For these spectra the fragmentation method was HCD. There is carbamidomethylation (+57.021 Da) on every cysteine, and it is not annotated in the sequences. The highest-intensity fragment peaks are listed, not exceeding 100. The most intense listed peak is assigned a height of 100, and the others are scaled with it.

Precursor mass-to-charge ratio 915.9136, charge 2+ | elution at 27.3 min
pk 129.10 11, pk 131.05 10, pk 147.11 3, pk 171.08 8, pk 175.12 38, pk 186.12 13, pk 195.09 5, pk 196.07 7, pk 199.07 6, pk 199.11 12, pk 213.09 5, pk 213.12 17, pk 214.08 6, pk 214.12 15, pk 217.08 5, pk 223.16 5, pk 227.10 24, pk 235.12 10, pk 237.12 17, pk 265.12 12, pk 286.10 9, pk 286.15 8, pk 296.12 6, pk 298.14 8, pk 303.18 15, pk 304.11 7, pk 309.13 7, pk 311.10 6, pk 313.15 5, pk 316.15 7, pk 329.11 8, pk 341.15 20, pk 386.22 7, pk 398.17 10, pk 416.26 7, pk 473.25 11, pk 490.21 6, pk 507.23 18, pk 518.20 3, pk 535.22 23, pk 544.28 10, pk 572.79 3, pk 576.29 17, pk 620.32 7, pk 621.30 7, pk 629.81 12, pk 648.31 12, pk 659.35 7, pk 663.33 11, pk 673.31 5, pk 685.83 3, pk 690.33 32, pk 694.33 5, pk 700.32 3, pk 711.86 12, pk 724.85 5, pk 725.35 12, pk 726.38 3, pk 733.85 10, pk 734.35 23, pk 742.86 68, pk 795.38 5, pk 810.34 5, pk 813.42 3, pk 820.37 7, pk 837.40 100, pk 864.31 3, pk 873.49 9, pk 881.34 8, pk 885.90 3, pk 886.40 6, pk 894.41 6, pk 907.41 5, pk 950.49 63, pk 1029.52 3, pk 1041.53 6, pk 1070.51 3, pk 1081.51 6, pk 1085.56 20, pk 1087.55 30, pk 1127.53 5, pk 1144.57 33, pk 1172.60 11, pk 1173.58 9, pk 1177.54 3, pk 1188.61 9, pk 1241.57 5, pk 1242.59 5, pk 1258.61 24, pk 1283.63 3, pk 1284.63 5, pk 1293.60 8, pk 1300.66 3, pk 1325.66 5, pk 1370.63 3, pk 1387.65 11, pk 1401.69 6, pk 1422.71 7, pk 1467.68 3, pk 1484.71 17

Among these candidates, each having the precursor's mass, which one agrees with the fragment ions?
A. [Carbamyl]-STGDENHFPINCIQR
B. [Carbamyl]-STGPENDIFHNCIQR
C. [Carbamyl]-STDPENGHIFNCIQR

C, namely [Carbamyl]-STDPENGHIFNCIQR. Matched b and y fragment ions: 6 for A, 8 for B and 19 for C.

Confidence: 0.99
Peak annotations: {"131.05": "b1", "175.12": "y1", "195.09": "int. GH", "199.07": "int. TD-H2O", "199.11": "int. PE-CO", "213.09": "int. DP", "214.08": "b2-H2O", "217.08": "int. TD", "227.10": "int. PE", "286.15": "y2-NH3", "303.18": "y2", "309.13": "int. NGH", "329.11": "b3-H2O", "341.15": "int. PEN", "398.17": "int. PENG", "416.26": "y3", "535.22": "int. PENGH", "544.28": "y8^2+", "572.79": "y9^2+", "576.29": "y4", "621.30": "y10-NH3^2+", "629.81": "y10^2+", "648.31": "int. PENGHI", "673.31": "y5-NH3", "690.33": "y5", "694.33": "y11^2+", "733.85": "y12-H2O^2+", "734.35": "y12-NH3^2+", "742.86": "y12^2+", "837.40": "y6", "864.31": "b8-NH3", "881.34": "b8", "907.41": "precursor-NH3^2+", "950.49": "y7", "1070.51": "y8-NH3", "1087.55": "y8", "1127.53": "y9-NH3", "1144.57": "y9", "1241.57": "y10-NH3", "1258.61": "y10", "1370.63": "y11-NH3", "1387.65": "y11", "1467.68": "y12-NH3", "1484.71": "y12"}